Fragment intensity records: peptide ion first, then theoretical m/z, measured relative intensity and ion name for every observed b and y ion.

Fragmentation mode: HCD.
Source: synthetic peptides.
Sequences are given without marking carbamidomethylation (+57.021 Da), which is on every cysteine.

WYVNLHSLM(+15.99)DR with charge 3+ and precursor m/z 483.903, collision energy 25
1) 175.119,"6" [y1+]
2) 290.146,"1" [y2+]
3) 319.152,"1" [y5++]
4) 350.150,"8" [b2+]
5) 387.682,"10" [y6++]
6) 407.206,"1" [b6++]
7) 437.181,"3" [y3+]
8) 444.224,"7" [y7++]
9) 449.218,"2" [b3+]
10) 501.245,"23" [y8++]
11) 550.265,"5" [y4+]
12) 550.779,"83" [y9++]
13) 563.261,"1" [b4+]
14) 632.311,"100" [y10++]
15) 637.297,"26" [y5+]
16) 638.295,"7" [b10++]
17) 676.345,"1" [b5+]
18) 774.356,"11" [y6+]
19) 887.440,"2" [y7+]
20) 1001.483,"3" [y8+]

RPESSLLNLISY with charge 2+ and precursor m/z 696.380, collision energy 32
1) 182.081,"36" [y1+]
2) 254.161,"4" [b2+]
3) 269.113,"51" [y2+]
4) 382.197,"4" [y3+]
5) 383.204,"3" [b3+]
6) 392.222,"7" [b7++]
7) 449.243,"42" [b8++]
8) 505.785,"38" [b9++]
9) 557.268,"3" [b5+]
10) 562.327,"2" [b10++]
11) 605.843,"5" [b11++]
12) 670.352,"24" [b6+]
13) 783.436,"30" [b7+]
14) 897.479,"98" [b8+]
15) 1010.563,"100" [b9+]
16) 1123.647,"42" [b10+]

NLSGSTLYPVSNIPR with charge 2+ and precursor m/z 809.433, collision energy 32
1) 175.119,"2" [y1+]
2) 228.134,"23" [b2+]
3) 272.172,"11" [y2+]
4) 315.166,"5" [b3+]
5) 372.188,"1" [b4+]
6) 385.256,"3" [y3+]
7) 391.730,"1" [y7++]
8) 459.220,"2" [b5+]
9) 473.261,"1" [y8++]
10) 499.299,"2" [y4+]
11) 560.267,"2" [b6+]
12) 586.331,"8" [y5+]
13) 673.352,"3" [b7+]
14) 685.399,"3" [y6+]
15) 782.452,"100" [y7+]
16) 836.415,"2" [b8+]
17) 945.515,"55" [y8+]
18) 1058.599,"21" [y9+]
19) 1159.647,"16" [y10+]
20) 1246.679,"9" [y11+]
21) 1303.700,"20" [y12+]
22) 1390.733,"28" [y13+]

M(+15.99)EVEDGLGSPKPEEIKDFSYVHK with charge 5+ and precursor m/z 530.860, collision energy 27
1) 147.113,"5" [y1+]
2) 277.085,"6" [b2+]
3) 284.172,"3" [y2+]
4) 376.154,"10" [b3+]
5) 379.541,"2" [y9+++]
6) 383.240,"2" [y3+]
7) 390.706,"2" [y6++]
8) 448.219,"2" [y7++]
9) 497.921,"1" [y12+++]
10) 505.196,"6" [b4+]
11) 512.267,"4" [y8++]
12) 540.619,"2" [y13+++]
13) 546.303,"3" [y4+]
14) 568.809,"6" [y9++]
15) 572.970,"29" [y14+++]
16) 601.981,"15" [y15+++]
17) 620.223,"4" [b5+]
18) 620.988,"100" [y16+++]
19) 633.330,"4" [y10++]
20) 633.336,"4" [y5+]
21) 658.683,"5" [y17+++]
22) 677.245,"35" [b6+]
23) 677.690,"4" [y18+++]
24) 716.032,"4" [y19+++]
25) 746.378,"16" [y12++]
26) 780.404,"3" [y6+]
27) 810.425,"2" [y13++]
28) 858.951,"5" [y14++]
29) 895.431,"5" [y7+]

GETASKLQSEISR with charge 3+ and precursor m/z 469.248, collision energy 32
1) 175.119,"15" [y1+]
2) 187.071,"57" [b2+]
3) 262.151,"23" [y2+]
4) 288.119,"9" [b3+]
5) 296.158,"1" [y5++]
6) 344.187,"1" [b7++]
7) 360.188,"1" [y6++]
8) 375.235,"38" [y3+]
9) 408.217,"1" [b8++]
10) 480.777,"31" [y8++]
11) 504.278,"22" [y4+]
12) 524.293,"84" [y9++]
13) 559.812,"50" [y10++]
14) 574.283,"2" [b6+]
15) 591.310,"95" [y5+]
16) 610.336,"78" [y11++]
17) 687.367,"1" [b7+]
18) 719.368,"83" [y6+]
19) 815.426,"6" [b8+]
20) 832.452,"100" [y7+]
21) 960.547,"10" [y8+]
22) 1047.579,"17" [y9+]